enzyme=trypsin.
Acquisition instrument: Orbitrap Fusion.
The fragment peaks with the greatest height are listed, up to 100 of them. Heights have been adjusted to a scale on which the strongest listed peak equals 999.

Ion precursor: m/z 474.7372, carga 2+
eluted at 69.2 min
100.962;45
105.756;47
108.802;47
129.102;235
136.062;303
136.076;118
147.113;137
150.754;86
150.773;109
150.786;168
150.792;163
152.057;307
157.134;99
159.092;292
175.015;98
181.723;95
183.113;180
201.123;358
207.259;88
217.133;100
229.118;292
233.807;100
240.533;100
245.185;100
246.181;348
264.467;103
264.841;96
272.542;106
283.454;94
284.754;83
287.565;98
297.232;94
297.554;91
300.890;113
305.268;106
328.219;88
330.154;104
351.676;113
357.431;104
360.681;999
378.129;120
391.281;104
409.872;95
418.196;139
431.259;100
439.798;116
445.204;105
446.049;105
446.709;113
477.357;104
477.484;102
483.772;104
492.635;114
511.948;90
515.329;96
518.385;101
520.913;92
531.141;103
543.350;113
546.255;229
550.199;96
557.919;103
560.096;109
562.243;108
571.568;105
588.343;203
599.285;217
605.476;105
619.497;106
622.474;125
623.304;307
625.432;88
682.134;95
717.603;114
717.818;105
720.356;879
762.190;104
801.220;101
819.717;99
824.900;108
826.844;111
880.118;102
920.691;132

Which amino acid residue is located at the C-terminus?
Lysine, K.

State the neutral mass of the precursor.
A neutral mass of 947.460 Da follows from (m/z − 1.00728) × 2.

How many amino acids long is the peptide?
Residue count: 8.

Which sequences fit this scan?
IDPFDDVK
P(correct): 0.98

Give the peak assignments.
129.10 (y1-H2O); 147.11 (y1); 201.12 (a2); 229.12 (b2); 246.18 (y2); 351.68 (y6-H2O^2); 360.68 (y6^2); 378.13 (int FDD); 418.20 (y7^2); 623.30 (y5); 720.36 (y6)

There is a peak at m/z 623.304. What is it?
The m/z 623.304 peak is y5, meaning the last 5 residues (FDDVK), charge 1+.

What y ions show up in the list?
y1, y2, y5, y6 and y7.

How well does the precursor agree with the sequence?
A theoretical m/z of 474.7373 puts the error at -0.2 ppm.